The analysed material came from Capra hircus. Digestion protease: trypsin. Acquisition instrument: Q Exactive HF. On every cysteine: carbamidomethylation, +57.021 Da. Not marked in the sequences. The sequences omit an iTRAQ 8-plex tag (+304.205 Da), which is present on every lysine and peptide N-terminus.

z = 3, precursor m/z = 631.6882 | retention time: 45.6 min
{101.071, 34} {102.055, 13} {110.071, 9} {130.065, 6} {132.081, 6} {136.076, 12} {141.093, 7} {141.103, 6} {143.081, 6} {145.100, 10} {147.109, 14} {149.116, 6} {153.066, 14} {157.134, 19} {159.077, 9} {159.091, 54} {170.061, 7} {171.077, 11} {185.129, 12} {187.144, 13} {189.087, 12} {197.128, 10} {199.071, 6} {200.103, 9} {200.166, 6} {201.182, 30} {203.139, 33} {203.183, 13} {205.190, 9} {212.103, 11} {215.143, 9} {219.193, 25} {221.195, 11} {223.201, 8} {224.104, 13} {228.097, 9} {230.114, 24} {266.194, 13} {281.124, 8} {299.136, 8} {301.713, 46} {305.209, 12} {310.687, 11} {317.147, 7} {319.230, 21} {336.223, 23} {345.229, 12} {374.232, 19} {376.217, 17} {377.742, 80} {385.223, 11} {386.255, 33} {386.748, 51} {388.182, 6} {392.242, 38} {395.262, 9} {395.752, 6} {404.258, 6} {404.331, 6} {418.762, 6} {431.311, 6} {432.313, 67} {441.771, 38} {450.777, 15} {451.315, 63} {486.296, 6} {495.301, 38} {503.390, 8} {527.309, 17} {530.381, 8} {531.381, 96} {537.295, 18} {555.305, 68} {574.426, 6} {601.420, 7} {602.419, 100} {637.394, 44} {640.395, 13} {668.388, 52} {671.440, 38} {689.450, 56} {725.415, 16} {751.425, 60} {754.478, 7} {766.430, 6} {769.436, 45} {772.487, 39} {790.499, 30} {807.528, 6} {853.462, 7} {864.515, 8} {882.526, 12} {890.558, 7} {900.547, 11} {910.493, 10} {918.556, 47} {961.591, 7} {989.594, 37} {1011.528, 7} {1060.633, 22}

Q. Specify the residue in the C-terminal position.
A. Lysine, symbol K.

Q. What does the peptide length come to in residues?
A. 11 residues long.

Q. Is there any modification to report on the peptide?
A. No reportable modification.

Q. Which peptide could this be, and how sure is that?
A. SYLTLTGSEWK
Match probability: 99%

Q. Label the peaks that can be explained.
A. imm(E) at 102.055, imm(Y) at 136.076, imm(W) at 159.091, cleaved tag at 305.209, y2-NH3^2 at 310.687, b1 at 392.242, y1 at 451.315, a2 at 527.309, b2-H2O at 537.295, b2 at 555.305, y2 at 637.394, a3 at 640.395, b3 at 668.388, y10^2 at 751.425, y3 at 766.430, b4 at 769.436, y4 at 853.462, b5-H2O at 864.515, b5 at 882.526, y5 at 910.493, y6 at 1011.528

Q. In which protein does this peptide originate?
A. Ig-like domain-containing protein (A0A8C2RJE4), residues 175 to 185 (shared; other genes: 2).

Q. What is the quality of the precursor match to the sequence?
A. From the calculated m/z, 631.6908, an error of -4.1 ppm follows.